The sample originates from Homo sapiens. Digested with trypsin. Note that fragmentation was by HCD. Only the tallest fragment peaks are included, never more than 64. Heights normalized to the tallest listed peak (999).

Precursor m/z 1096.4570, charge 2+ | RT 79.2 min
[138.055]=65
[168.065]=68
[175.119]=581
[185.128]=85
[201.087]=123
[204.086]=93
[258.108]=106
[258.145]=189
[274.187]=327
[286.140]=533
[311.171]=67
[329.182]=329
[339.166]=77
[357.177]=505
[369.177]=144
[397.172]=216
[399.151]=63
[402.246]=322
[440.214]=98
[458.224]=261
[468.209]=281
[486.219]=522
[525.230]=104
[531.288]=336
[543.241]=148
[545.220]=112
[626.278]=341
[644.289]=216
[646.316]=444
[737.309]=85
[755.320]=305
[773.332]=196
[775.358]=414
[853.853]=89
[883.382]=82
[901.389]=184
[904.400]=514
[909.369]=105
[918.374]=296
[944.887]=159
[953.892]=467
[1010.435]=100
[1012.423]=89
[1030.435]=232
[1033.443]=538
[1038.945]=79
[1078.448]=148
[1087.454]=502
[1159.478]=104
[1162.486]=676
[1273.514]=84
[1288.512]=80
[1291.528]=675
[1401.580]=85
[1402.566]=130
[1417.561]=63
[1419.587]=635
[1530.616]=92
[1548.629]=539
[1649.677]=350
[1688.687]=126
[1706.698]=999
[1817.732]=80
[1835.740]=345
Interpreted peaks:
y14 1706.698
y9 1162.486
y10 1291.528
y11 1419.587
y1 175.119
y12 1548.629
y8 1033.443
b3 286.140
b5 486.219
y7 904.400
b4 357.177
precursor-H2O++ 1087.454
y16++ 953.892
y5 646.316
y6 775.358
y13 1649.677
y15 1835.740
b7-H2O 626.278
y4 531.288
a4 329.182
y2 274.187
y3 402.246
b8-H2O 755.320
y15++ 918.374
b5-H2O 468.209
a5 458.224
b10 1030.435
b7 644.289
b8 773.332
a3 258.145
b9 901.389
y16-H2O++ 944.887
b6 543.241
y11-NH3 1402.566
y14-H2O 1688.687
AE internal 201.087
EQ internal 258.108
y15-H2O++ 909.369
b11 1159.478
b6-H2O 525.230
y17++ 1010.435
y12-H2O 1530.616
y14++ 853.853
b10-H2O 1012.423
y11-H2O 1401.580
LA internal 185.128
y10-H2O 1273.514
b9-H2O 883.382
b12 1288.512
y15-H2O 1817.732
y18++ 1038.945
b4-H2O 339.166
b13 1417.561
Proposed peptide: N[+0.9840]GLAEGTEQEEEEEDEQVR (confident)
Modified residues: deamidation on N1 | Elemental formula: C86H134N24O43 | Theoretical neutral mass: 2190.9037 Da | Precursor error: -1.9 ppm | Matched intensity: 93% | Residues the ladder does not order: none